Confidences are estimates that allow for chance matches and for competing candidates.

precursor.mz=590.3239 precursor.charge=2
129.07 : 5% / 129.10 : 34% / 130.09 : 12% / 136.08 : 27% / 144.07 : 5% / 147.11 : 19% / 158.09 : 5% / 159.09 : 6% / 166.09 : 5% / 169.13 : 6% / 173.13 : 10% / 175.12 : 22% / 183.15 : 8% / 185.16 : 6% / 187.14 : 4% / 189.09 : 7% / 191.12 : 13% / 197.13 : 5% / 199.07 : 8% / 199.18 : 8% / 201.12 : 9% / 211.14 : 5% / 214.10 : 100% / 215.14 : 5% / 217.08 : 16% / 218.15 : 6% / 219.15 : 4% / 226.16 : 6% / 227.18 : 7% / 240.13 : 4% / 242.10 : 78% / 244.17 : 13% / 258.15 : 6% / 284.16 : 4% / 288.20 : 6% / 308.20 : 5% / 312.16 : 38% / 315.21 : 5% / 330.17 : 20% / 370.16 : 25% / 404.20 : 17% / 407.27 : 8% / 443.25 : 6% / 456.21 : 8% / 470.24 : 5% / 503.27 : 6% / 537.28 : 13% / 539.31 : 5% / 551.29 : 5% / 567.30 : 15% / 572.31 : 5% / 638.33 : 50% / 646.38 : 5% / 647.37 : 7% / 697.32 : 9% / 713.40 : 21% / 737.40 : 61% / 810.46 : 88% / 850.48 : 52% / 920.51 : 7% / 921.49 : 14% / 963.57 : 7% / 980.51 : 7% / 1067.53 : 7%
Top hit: DTILVTAQYR
Reliability: confident, 99%
Mods: none
Monoisotopic mass: 1178.6295 Da
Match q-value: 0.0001
Protein: Carboxylesterase (732947, Q1HQ05)
Organism: Bombyx mori
Precursor neutral mass: 1178.633 Da
Order not shown by the fragments: D1-T2, A7-Y9
Marked peaks:
175.12,y1
537.28,y4
638.33,y5
737.40,y6
850.48,y7
963.57,y8
217.08,b2
330.17,b3
443.25,b4
158.09,y1-NH3
199.07,b2-H2O
312.16,b3-H2O
189.09,a2
136.08,imm Y

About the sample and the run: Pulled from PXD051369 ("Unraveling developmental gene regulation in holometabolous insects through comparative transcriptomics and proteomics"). Sample organism: Bombyx mori. The sample: material: whole animal; time: pupa, day 3 post-pupation; stage: pupa. Digest: trypsin. These are HCD spectra acquired on Orbitrap Exploris 480.